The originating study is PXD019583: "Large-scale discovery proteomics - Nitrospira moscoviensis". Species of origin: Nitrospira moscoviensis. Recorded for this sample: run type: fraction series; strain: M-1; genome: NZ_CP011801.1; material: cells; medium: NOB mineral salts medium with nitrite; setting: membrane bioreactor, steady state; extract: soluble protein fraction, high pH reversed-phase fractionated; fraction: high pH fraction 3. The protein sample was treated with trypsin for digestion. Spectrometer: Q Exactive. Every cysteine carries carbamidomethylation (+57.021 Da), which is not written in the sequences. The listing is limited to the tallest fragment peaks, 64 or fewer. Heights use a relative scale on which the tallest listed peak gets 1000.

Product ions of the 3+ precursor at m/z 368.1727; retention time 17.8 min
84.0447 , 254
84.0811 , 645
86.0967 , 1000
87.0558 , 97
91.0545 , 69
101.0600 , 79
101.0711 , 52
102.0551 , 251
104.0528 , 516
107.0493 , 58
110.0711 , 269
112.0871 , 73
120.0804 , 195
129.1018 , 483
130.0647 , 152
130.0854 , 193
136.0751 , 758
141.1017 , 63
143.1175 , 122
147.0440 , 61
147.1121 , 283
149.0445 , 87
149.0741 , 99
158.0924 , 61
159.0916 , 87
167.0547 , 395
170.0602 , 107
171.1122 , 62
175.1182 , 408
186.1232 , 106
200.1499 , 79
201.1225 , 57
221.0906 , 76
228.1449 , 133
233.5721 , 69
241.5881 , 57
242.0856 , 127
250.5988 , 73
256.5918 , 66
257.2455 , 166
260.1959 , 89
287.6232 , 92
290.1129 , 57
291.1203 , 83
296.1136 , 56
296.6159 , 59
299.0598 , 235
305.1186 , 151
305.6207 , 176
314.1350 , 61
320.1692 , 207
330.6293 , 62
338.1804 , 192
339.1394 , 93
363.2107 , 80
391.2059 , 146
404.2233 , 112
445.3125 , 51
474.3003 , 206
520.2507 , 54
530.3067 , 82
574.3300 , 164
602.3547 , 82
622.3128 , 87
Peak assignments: 84.0447 = imm E-H2O | 87.0558 = imm N | 102.0551 = imm E | 104.0528 = imm M | 112.0871 = imm R-NH3 | 136.0751 = imm Y | 158.0924 = y1-NH3 | 175.1182 = y1 | 200.1499 = a2 | 228.1449 = b2 | 320.1692 = y2-H2O | 338.1804 = y2 | 363.2107 = a3 | 391.2059 = b3 | 520.2507 = b4
Putative peptide: RAYENMYR (0.99)
Elemental formula: C47H71N15O14S
Calculated mass: 1101.5026 Da
Intensity explained: 31%
Backbone bonds with an ion: 5 of 7
Protein: Putative Peptidyl-prolyl cis-trans isomerase D (NITMOv2_0866, A0A0K2G8J9)
Species: Nitrospira moscoviensis